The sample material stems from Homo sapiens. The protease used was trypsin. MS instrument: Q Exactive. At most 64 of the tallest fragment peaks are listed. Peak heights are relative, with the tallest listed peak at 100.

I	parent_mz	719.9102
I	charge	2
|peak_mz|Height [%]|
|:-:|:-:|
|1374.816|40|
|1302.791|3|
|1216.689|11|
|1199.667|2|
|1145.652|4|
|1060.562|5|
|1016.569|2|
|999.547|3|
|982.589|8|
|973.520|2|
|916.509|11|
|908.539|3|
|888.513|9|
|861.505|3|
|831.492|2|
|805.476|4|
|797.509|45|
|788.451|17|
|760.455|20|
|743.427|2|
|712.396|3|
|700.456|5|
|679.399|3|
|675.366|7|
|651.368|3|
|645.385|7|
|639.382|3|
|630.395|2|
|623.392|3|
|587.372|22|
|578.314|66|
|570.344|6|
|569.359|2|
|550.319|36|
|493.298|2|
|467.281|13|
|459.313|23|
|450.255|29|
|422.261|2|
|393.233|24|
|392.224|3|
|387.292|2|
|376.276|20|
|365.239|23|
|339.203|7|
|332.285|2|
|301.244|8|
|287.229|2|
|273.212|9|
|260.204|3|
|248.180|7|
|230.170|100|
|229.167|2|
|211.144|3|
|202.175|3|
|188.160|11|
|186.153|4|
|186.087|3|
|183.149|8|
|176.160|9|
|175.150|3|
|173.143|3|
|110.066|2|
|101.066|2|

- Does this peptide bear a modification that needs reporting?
  Reportable modification: yes; a TMT 6/10/11-plex tag on the N-terminus, oxidation on M7 and a TMT 6/10/11-plex tag on K8.

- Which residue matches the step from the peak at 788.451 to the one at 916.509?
  Between the peaks lies a gap of 128.058, matching glutamine (Q), for which the residue mass is 128.059.

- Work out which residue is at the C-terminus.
  K (lysine).

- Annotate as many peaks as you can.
  y1+ +K(tmt) = 376.276; y3+ +QM(ox) = 651.368; y5+ +PI = 861.505; b1+ +(tmt)-Y = 393.233; b2+ +G = 450.255; b3+ +Q = 578.314; b4+ +P = 675.366; b5+ +I = 788.451; b6+ +Q = 916.509; y2-CH4SO+ = 459.313; y3-CH4SO+ = 587.372; y4-CH4SO+ = 700.456; y5-CH4SO+ = 797.509; y7-CH4SO+ = 982.589; b7-CH4SO+ = 999.547; a1+ = 365.239; a2+ = 422.261; a3+ = 550.319; a5+ = 760.455; a6+ = 888.513; internal QPI = 339.203; tag ion = 230.170

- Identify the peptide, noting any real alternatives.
  (tmt)-YGQPIQM(ox)K(tmt)
Reliability: 0.99

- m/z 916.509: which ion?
  m/z: 916.509 | Ion: b6+ | Description: the first 6 residues (YGQPIQ), charge 1+

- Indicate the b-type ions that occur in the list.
  b1, b2, b3, b4, b5 and b6.

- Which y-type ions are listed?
  y1, y3 and y5.

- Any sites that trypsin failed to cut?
  No.